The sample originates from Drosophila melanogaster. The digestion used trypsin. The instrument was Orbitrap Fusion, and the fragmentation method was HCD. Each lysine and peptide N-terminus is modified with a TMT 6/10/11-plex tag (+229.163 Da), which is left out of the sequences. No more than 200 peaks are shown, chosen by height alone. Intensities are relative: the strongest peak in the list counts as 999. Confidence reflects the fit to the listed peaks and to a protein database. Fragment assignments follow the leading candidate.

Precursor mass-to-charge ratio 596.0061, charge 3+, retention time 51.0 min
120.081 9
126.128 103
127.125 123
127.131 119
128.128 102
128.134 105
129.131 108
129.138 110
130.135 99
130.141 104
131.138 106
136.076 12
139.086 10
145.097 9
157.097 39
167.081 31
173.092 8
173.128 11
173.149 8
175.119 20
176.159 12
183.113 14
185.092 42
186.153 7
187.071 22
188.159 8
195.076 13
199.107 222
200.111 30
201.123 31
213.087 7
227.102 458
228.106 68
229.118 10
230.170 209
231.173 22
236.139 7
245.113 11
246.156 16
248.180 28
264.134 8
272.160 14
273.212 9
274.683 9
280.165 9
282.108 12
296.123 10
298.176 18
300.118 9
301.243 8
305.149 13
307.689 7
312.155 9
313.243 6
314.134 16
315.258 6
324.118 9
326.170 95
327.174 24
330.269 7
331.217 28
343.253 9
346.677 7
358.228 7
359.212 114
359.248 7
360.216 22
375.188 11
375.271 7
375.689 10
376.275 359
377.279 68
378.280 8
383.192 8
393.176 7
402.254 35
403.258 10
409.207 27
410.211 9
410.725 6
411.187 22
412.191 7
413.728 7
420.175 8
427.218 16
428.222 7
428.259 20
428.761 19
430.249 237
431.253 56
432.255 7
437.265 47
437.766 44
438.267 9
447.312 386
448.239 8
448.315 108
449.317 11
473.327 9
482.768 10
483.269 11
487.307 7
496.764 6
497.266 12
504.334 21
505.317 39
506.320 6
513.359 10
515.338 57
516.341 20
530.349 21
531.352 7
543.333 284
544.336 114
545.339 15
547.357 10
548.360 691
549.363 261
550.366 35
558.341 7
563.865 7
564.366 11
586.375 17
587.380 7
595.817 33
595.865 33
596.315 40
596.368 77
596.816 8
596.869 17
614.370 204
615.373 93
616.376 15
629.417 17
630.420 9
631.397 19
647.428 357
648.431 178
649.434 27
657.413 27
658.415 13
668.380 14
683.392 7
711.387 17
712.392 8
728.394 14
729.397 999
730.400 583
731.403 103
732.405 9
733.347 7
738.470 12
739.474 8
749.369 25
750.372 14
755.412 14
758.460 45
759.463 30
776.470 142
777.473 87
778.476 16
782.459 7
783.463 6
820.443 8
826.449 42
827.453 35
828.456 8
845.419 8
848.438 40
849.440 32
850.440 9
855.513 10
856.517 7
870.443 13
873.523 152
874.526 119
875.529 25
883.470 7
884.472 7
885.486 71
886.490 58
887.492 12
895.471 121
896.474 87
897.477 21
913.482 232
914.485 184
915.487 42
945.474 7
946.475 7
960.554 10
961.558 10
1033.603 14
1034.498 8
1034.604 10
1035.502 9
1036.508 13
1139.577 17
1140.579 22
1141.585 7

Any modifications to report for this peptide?
Negative.

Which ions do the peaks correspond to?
[(376.275, "y1 +K"), (447.312, "y2 +A"), (548.360, "y3 +T"), (274.683, "y3^2"), (647.428, "y4 +V"), (776.470, "y5 +E"), (873.523, "y6 +P"), (437.265, "y6^2"), (960.554, "y7 +S"), (359.212, "b1 +E"), (430.249, "b2 +A"), (543.333, "b3 +I"), (614.370, "b4 +A"), (729.397, "b5 +D"), (826.449, "b6 +P"), (913.482, "b7 +S"), (1139.577, "b9 +PE"), (359.248, "y1-NH3"), (530.349, "y3-H2O"), (629.417, "y4-H2O"), (758.460, "y5-H2O"), (855.513, "y6-H2O"), (428.259, "y6-H2O^2"), (711.387, "b5-H2O"), (895.471, "b7-H2O"), (331.217, "a1"), (402.254, "a2"), (515.338, "a3"), (586.375, "a4"), (885.486, "a7"), (145.097, "internal-TA-CO"), (157.097, "internal-PS-CO"), (167.081, "internal-PS-H2O"), (173.092, "internal-TA"), (173.128, "internal-VT-CO"), (183.113, "internal-VT-H2O"), (185.092, "internal-PS"), (187.071, "internal-AD"), (199.107, "internal-PE-CO"), (201.123, "internal-VT"), (213.087, "internal-DP"), (227.102, "internal-PE"), (229.118, "internal-EV"), (272.160, "internal-VTA"), (282.108, "internal-DPS-H2O"), (296.123, "internal-SPE-H2O"), (300.118, "internal-DPS"), (314.134, "internal-SPE"), (326.170, "internal-PEV"), (411.187, "internal-PSPE"), (427.218, "internal-PEVT"), (230.170, "whole tag"), (126.128, "tag reporter"), (127.125, "tag reporter"), (127.131, "tag reporter"), (128.128, "tag reporter"), (128.134, "tag reporter"), (129.131, "tag reporter"), (129.138, "tag reporter"), (130.135, "tag reporter"), (130.141, "tag reporter"), (131.138, "tag reporter"), (200.111, "internal-PE-CO iso1"), (228.106, "internal-PE iso1"), (231.173, "whole tag iso1"), (327.174, "internal-PEV iso1"), (360.216, "b1 iso1"), (377.279, "y1 iso1"), (378.280, "y1 iso2"), (403.258, "a2 iso1"), (412.191, "internal-PSPE iso1"), (428.222, "internal-PEVT iso1"), (428.761, "y6-H2O^2 iso1"), (431.253, "b2 iso1"), (432.255, "b2 iso2"), (437.766, "y6^2 iso1"), (438.267, "y6^2 iso2"), (448.315, "y2 iso1"), (449.317, "y2 iso2"), (516.341, "a3 iso1"), (531.352, "y3-H2O iso1"), (544.336, "b3 iso1"), (545.339, "b3 iso2"), (549.363, "y3 iso1"), (550.366, "y3 iso2"), (587.380, "a4 iso1"), (615.373, "b4 iso1"), (616.376, "b4 iso2"), (630.420, "y4-H2O iso1"), (648.431, "y4 iso1"), (649.434, "y4 iso2"), (712.392, "b5-H2O iso1"), (730.400, "b5 iso1"), (731.403, "b5 iso2"), (732.405, "b5 iso3"), (759.463, "y5-H2O iso1"), (777.473, "y5 iso1"), (778.476, "y5 iso2"), (827.453, "b6 iso1"), (828.456, "b6 iso2"), (856.517, "y6-H2O iso1"), (874.526, "y6 iso1"), (875.529, "y6 iso2"), (886.490, "a7 iso1"), (887.492, "a7 iso2"), (896.474, "b7-H2O iso1"), (897.477, "b7-H2O iso2"), (914.485, "b7 iso1"), (915.487, "b7 iso2"), (961.558, "y7 iso1"), (1140.579, "b9 iso1"), (1141.585, "b9 iso2")]

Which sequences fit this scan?
EAIADPSPEVTAK
How sure: 99%

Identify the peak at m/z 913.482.
The annotation at m/z 913.482 is b7, which stands for the first 7 residues (EAIADPS), charge 1+.

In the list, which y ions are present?
y1, y2, y3, y4, y5, y6 and y7.